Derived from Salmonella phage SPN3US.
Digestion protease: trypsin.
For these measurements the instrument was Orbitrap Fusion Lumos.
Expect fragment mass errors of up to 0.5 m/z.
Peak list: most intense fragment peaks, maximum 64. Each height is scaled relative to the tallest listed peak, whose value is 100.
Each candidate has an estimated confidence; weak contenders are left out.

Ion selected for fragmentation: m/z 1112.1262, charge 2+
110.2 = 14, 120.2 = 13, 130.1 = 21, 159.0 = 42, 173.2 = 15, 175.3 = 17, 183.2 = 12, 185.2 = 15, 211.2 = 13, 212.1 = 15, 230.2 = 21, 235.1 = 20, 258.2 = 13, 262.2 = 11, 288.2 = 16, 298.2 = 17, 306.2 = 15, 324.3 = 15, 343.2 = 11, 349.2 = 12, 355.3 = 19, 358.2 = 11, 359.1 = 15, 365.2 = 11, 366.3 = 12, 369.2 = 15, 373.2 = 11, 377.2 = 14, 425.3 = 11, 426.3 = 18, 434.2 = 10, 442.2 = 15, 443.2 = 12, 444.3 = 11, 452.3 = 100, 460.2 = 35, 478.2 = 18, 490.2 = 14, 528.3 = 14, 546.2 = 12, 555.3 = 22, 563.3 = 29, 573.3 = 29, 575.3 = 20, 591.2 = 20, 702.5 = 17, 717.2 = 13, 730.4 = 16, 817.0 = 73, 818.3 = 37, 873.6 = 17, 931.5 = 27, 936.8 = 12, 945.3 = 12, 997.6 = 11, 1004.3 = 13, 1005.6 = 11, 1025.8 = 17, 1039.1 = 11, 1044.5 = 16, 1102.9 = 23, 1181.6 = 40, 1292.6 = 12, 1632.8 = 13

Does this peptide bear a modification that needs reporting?
None.

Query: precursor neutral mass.
Neutral mass = 2 × (m/z − 1.00728) = 2222.238 Da.

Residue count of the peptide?
The peptide is 20 residues long.

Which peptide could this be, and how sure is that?
TAGFTLPLLQHLITHQPHAK
Estimated confidence: very high

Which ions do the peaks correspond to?
y4 (452.3), y14++ (817.0), y10 (1181.6), y7 (818.3), b5-H2O (460.2), b6-H2O (573.3), a6 or y5-NH3 (563.3), y8 (931.5), p-H2O++ (1102.9), b3 (230.2), y1-NH3 (130.1), b6 or y10++ (591.2), y3 (355.3), b5 (478.2), y15++ (873.6), y9 (1044.5), b2 (173.2), b4-H2O (359.1), b3-H2O (212.1), b4 (377.2), imm H (110.2), y14 (1632.8), y6 (717.2), a4 (349.2), b12 or y11-NH3 (1292.6), b19++ (1039.1), y17++ (997.6), y4-H2O (434.2)